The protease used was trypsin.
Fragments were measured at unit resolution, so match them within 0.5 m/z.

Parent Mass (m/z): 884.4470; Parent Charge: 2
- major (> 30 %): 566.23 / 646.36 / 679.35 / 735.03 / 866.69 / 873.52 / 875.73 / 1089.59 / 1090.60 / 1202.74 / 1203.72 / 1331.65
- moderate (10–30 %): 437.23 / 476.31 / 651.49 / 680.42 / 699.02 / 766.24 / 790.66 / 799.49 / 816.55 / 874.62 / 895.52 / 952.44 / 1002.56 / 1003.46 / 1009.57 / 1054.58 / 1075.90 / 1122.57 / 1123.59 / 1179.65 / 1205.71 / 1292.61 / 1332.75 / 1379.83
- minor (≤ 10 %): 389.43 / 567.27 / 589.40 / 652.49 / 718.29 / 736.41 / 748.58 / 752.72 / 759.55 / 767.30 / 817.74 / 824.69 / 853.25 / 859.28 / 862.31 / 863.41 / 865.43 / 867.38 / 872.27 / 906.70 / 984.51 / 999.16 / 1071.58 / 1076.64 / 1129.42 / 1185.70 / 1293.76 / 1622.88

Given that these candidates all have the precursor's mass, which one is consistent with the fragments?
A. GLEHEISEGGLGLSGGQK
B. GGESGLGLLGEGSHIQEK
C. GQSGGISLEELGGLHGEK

Answer A: GLEHEISEGGLGLSGGQK. Per candidate, the matched b and y ions number 24 for A, 1 for B and 4 for C.

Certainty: 0.99
Explained peaks:
* 389.43 = y4
* 476.31 = y5
* 589.40 = y6
* 646.36 = y7
* 759.55 = y8
* 816.55 = y9
* 873.52 = y10
* 1002.56 = y11
* 1089.59 = y12
* 1202.74 = y13
* 1331.65 = y14
* 735.03 = y15++
* 437.23 = b4
* 566.23 = b5
* 679.35 = b6
* 766.24 = b7
* 895.52 = b8
* 952.44 = b9
* 1009.57 = b10
* 1122.57 = b11
* 1179.65 = b12
* 1292.61 = b13
* 1379.83 = b14
* 984.51 = y11-H2O
* 1071.58 = y12-H2O
* 1185.70 = y13-NH3
* 790.66 = y16-H2O++
* 748.58 = b7-H2O
* 651.49 = a6
* 867.38 = a8
* 799.49 = y16++ or y9-NH3
* 875.73 = precursor-H2O++
* 567.27 = b5 isotope
* 680.42 = b6 isotope
* 817.74 = y9 isotope
* 874.62 = y10 isotope
* 1003.46 = y11 isotope
* 1090.60 = y12 isotope
* 1123.59 = b11 isotope
* 1203.72 = y13 isotope
* 1293.76 = b13 isotope
* 1332.75 = y14 isotope